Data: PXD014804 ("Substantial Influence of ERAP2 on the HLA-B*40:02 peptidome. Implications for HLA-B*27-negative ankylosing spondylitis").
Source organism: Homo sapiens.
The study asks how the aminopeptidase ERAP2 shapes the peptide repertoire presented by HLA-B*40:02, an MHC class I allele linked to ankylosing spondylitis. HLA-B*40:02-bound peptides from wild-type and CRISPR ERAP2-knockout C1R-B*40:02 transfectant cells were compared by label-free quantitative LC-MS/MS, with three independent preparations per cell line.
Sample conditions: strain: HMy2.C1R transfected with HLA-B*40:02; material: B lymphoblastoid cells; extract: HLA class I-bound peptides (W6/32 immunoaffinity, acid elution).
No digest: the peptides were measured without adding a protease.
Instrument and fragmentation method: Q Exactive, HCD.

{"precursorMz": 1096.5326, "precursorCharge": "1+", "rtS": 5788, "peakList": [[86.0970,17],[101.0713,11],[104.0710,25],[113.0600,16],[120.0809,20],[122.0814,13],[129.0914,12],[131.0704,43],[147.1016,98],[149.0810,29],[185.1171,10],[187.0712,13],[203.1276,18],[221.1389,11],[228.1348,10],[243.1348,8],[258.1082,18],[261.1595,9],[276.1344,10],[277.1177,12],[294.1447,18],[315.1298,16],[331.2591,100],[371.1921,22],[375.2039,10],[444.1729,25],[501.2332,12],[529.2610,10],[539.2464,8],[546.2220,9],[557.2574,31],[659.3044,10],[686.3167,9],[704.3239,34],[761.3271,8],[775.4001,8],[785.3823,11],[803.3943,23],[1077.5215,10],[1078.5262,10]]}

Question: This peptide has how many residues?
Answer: It contains 9 residues.

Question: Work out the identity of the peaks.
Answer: L/I immonium 86.0970; Q immonium 101.0713; F immonium 120.0809; b2 187.0712; y2-18 276.1344; y2 294.1447; b3 315.1298; internal-QEL 371.1921; y3-18 375.2039; b4 444.1729; a5 529.2610; b5-18 539.2464; b5 557.2574; b6-18 686.3167; b6 704.3239; a7 775.4001; b7-18 785.3823; b7 803.3943; parent-18 1078.5262

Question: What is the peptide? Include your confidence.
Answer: GEQELFVQF
Assignment confidence: confident, 99%
Lower-ranked matches: n/a

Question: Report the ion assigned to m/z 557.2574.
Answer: m/z 557.2574 corresponds to b5, i.e. the first 5 residues (GEQEL), charge 1+.

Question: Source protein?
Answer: Conserved oligomeric Golgi complex subunit 8 (COG8, Q96MW5), residues 490 to 498.

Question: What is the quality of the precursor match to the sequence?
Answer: m/z (calc) = 1096.5310; error = +1.5 ppm.